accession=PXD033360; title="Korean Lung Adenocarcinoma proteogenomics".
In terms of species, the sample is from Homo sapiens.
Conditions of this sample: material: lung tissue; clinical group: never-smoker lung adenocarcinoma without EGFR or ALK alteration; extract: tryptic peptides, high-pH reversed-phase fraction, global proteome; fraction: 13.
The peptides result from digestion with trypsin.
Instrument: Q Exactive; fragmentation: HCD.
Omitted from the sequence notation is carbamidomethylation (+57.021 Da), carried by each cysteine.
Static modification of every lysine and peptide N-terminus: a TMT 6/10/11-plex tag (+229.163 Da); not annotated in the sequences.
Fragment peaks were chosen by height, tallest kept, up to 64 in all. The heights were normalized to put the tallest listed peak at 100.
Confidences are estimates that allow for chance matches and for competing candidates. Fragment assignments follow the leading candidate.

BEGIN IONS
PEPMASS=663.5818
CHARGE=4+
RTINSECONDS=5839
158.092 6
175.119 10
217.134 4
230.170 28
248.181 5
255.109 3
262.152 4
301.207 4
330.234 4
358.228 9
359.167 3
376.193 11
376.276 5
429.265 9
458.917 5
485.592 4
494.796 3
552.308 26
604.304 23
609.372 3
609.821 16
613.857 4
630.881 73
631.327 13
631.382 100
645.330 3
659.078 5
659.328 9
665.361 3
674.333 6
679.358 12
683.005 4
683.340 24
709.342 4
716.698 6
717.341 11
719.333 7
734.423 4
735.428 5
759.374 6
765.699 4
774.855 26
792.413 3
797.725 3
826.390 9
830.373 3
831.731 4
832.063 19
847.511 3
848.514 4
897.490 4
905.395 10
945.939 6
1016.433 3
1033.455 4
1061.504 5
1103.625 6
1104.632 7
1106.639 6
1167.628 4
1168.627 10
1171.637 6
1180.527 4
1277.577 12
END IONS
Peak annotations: 175.119 = y(1) +R; 262.152 = y(2) +S; 376.193 = y(3) +N; 604.304 = y(5) +VE; 719.333 = y(6) +D; 905.395 = y(8) +GE; 1033.455 = y(9) +Q; 1180.527 = y(10) +F; 1277.577 = y(11) +P; 717.341 = y(12)^2+ +R; 774.855 = y(13)^2+ +D; 674.333 = y(15)^3+ +KD; 358.228 = b(1) +Q; 429.265 = b(2) +A; 631.327 = b(4) +SD; 494.796 = b(5)^2+ +K; 552.308 = b(6)^2+ +D; 609.821 = b(7)^2+ +D; 458.917 = b(8)^3+ +R; 683.340 = b(14)^3+; 759.374 = b(16)^3+ +VE; 158.092 = y(1)-NH3; 359.167 = y(3)-NH3; 1016.433 = y(9)-NH3; 679.358 = b(8)-NH3^2+; 330.234 = a(1); 659.078 = parent-H2O^4+; 659.328 = parent-NH3^4+; 230.170 = cleaved tag
Possible identities:
#1 QASDKDDRPFQGEDVENSR (0.99)
PTMs: only the fixed ones
Elemental formula: C104[13C]8H177N31[15N]2O41
Calculated monoisotopic mass: 2650.2989 Da
Mass error: -0.3 ppm
Backbone bonds with an ion: 15 of 18
Protein: Afadin (AFDN, P55196)
Protein's organism: Homo sapiens
Precursor neutral mass: 2650.298 Da
Stretches of unproven order: S3-D4, G12-E13, V15-E16